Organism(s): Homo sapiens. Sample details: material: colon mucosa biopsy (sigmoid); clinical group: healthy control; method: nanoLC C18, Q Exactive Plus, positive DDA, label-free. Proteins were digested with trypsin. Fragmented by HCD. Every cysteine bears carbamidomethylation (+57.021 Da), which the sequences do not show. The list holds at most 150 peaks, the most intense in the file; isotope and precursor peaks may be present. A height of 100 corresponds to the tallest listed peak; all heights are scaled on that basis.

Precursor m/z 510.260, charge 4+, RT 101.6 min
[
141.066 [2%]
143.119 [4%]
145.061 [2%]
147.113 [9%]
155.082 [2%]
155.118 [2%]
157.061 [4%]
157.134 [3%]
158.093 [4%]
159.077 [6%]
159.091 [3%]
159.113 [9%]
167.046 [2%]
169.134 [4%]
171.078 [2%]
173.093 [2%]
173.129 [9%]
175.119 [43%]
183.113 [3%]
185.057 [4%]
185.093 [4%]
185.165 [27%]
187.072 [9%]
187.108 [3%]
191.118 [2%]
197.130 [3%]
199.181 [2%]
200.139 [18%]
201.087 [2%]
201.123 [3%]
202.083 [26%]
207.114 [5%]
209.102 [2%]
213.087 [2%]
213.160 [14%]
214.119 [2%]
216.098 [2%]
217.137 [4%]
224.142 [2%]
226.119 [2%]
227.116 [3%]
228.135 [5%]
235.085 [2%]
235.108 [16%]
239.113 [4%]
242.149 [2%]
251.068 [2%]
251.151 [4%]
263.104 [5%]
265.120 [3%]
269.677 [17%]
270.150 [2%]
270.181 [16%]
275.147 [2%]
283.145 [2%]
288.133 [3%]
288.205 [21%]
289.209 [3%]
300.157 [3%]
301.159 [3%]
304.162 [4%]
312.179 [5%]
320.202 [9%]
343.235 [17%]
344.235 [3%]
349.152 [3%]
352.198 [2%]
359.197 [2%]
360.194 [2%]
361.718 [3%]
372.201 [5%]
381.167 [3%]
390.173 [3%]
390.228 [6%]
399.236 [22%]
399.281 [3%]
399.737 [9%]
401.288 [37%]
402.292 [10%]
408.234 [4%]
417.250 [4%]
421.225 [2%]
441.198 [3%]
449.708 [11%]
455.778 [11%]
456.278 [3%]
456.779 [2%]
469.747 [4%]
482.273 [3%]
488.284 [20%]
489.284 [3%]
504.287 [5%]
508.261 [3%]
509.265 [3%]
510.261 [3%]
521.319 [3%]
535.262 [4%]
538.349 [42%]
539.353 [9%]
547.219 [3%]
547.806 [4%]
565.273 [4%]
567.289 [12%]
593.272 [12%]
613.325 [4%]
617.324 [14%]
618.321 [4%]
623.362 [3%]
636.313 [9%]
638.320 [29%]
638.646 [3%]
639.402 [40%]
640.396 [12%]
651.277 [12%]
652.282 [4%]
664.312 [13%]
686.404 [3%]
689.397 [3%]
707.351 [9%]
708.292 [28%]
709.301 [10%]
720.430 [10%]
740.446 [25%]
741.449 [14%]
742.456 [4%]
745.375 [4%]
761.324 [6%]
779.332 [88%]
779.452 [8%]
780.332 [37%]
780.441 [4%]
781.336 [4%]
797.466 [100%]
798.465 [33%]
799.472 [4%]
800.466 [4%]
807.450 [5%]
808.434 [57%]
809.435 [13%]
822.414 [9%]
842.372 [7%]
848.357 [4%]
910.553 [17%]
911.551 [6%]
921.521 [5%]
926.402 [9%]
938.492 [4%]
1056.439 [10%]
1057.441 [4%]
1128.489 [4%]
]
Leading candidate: AGSRYEDFSNLGTTHLLR isolated at M+1 - highly likely, 85% / AGSRYEDFSN(deam)LGTTHLLR - less likely, 5%
The extra dalton could be deamidation or an isotope peak.
Mods: none; Molecular formula: C88H137N27O29; Calculated monoisotopic mass: 2036.0076 Da; Source protein: Cytochrome b-c1 complex subunit 2, mitochondrial (UQCRC2, P22695); Residues: 67-84; Species: Homo sapiens; Neutral mass: 2037.011 Da (M+1 peak)
Fragment matches, taking the likeliest candidate: 141.07 int(GT-H2O), 145.06 int(GS), 158.09 y1-NH3, 159.08 int(GT), 175.12 y1, 200.14 int(NL-CO), 202.08 int(SN), 207.11 int(FS-CO), 216.10 b3, 228.14 int(NL), 235.11 int(FS), 239.11 int(TH), 251.15 int(HL), 263.10 int(DF), 269.68 y4²⁺, 270.18 y4²⁺ iso1, 288.21 y2, 289.21 y2 iso1, 320.20 y5²⁺, 349.15 int(FSN), 352.20 int(THL), 361.72 y6-H2O²⁺, 372.20 b4, 381.17 b7-H2O²⁺, 390.17 b7²⁺, 390.23 y7-H2O²⁺, 399.24 y7²⁺, 399.74 y7²⁺ iso1, 401.29 y3, 402.29 y3 iso1, 455.78 y8²⁺, 456.28 y8²⁺ iso1, 456.78 y8²⁺ iso2, 504.29 y9-NH3²⁺, 521.32 y4-NH3, 535.26 b5, 538.35 y4, 539.35 y4 iso1, 547.81 y10-NH3²⁺, 636.31 a6, 639.40 y5, 664.31 b6, 740.45 y6, 741.45 y6 iso1, 742.46 y6 iso2, 761.32 b7-H2O, 779.33 b7, 779.45 y7-H2O, 780.33 b7 iso1, 780.44 y7-NH3, 781.34 b7 iso2, 797.47 y7, 798.47 y7 iso1, 799.47 y7 iso2, 910.55 y8, 911.55 y8 iso1, 926.40 b8